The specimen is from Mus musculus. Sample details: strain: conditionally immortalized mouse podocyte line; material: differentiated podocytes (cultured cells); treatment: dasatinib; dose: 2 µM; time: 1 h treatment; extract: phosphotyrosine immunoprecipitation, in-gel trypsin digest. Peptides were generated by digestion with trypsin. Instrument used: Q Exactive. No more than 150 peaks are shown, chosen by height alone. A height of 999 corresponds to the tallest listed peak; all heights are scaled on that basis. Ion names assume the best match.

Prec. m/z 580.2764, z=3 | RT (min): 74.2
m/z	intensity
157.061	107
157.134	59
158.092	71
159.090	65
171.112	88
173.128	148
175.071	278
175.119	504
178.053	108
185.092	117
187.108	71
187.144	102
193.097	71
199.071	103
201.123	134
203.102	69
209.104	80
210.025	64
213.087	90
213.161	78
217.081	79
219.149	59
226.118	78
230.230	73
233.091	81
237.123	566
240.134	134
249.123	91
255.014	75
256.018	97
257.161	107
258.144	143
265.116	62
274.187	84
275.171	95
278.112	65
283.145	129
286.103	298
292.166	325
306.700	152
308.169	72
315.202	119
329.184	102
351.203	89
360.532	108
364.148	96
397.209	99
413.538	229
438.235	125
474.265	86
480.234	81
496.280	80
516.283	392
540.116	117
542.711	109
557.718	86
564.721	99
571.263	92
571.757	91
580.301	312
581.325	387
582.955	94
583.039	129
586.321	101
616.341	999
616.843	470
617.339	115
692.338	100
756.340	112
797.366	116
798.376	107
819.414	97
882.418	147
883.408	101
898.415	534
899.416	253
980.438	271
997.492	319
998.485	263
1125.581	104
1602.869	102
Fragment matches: 157.061 [b2-H2O], 175.071 [b2], 257.161 [y2-H2O], 258.144 [y2-NH3], 275.171 [y2], 286.103 [b3-H2O], 364.148 [internal SEF], 438.235 [y3], 797.366 [y6], 798.376 [y6 isotope], 898.415 [y7], 899.416 [y7 isotope], 997.492 [y8], 1125.581 [y9]
Peptide matches:
1. SSEFYKVTTEEYQK, probability 0.99
PTMs: none | Chemical formula: C78H115N17O28 | Calculated mass: 1737.8097 Da | Precursor error: -1.4 ppm | Matched intensity: 21% | Cleavages seen: 7 of 13 | Organism: Mus musculus | Precursor neutral mass: 1737.807 Da | Residues whose order the peaks leave open: E3-Y5, T9-E11, Q13-K14